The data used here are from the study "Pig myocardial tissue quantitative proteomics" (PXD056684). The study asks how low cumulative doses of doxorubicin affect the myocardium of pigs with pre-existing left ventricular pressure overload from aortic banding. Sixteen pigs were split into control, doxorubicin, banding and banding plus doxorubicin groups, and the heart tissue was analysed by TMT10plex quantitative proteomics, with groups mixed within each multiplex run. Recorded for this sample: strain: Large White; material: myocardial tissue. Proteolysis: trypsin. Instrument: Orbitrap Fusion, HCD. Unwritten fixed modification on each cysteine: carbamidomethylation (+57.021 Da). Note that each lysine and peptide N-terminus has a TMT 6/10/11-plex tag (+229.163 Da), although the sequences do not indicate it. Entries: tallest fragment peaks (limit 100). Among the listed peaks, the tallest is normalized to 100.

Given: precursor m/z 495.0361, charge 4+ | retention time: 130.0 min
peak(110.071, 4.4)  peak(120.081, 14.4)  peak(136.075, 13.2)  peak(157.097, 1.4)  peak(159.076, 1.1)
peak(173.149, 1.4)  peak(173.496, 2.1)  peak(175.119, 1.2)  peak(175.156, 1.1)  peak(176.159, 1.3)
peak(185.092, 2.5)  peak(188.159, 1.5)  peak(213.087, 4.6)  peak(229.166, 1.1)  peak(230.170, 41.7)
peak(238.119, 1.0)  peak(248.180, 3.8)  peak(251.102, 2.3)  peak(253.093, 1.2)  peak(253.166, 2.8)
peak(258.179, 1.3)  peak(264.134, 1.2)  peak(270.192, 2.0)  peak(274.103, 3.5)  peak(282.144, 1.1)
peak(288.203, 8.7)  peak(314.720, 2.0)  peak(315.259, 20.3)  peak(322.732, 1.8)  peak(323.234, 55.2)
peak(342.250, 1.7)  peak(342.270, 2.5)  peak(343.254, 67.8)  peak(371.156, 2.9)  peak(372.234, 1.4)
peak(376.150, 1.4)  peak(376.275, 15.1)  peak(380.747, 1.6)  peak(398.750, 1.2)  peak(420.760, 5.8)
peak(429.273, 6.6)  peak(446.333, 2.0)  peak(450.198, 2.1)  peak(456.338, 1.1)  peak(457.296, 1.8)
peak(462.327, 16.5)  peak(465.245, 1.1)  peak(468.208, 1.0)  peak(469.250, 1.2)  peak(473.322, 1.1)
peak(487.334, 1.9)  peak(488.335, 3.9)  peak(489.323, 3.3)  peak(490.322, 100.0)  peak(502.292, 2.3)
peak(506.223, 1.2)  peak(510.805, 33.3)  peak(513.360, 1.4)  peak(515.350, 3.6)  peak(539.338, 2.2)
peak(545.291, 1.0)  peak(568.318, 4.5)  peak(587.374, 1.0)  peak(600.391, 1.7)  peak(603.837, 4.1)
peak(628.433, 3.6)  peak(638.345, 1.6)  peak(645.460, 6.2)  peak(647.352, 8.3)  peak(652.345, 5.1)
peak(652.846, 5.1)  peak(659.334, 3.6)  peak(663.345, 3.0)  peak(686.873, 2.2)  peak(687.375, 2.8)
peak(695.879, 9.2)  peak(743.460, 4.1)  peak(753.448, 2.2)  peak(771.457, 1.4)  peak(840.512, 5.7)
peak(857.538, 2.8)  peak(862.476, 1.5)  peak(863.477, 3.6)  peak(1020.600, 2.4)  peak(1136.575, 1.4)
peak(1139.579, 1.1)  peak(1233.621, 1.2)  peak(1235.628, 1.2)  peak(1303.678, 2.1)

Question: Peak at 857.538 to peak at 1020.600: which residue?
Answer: Taking the difference yields 163.062, in agreement with tyrosine (Y), residue mass 163.063.

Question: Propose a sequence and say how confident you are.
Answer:
- LFPPSADYPDLRK, 0.99

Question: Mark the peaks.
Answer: imm. F (120.081); imm. Y (136.075); internal PS-CO (157.097); internal SA (159.076); internal PS (185.092); internal PD (213.087); tag ion (230.170); y2-NH3²⁺ (258.179); internal PPS-H2O (264.134); internal LR (270.192); internal SAD (274.103); internal PPS (282.144); y3-NH3²⁺ (314.720); a1 (315.259); y3²⁺ (323.234); b1 (343.254); internal PSAD (371.156); y4-NH3²⁺ (372.234); internal DYP (376.150); y1 (376.275); y4²⁺ (380.747); y5-NH3²⁺ (420.760); y5²⁺ (429.273); a2 (462.327); internal PPSAD (468.208); b2 (490.322); y6-NH3²⁺ (502.292); y6²⁺ (510.805); y2-NH3 (515.350); y7²⁺ (568.318); b3 (587.374); y8²⁺ (603.837); y3-NH3 (628.433); y9-H2O²⁺ (638.345); y3 (645.460); y9²⁺ (647.352); y10-H2O²⁺ (686.873); y10-H2O²⁺ 13C (687.375); y10²⁺ (695.879); y4-NH3 (743.460); b5-H2O (753.448); b5 (771.457); y5-NH3 (840.512); y5 (857.538); y6 (1020.600)

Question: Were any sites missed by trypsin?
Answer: The missed-cleavage count is 1, with no cut after R12.

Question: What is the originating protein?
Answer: Creatine kinase S-type, mitochondrial (CKMT2, A0A8D0TDG9), residues 123 to 135; the same sequence is also encoded elsewhere (other genes: 1).

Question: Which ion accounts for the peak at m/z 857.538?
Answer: m/z: 857.538 | Ion: y5 | Description: the last 5 residues (PDLRK), charge 1+

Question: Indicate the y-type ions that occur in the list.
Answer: y1, y3, y4, y5, y6, y7, y8, y9 and y10.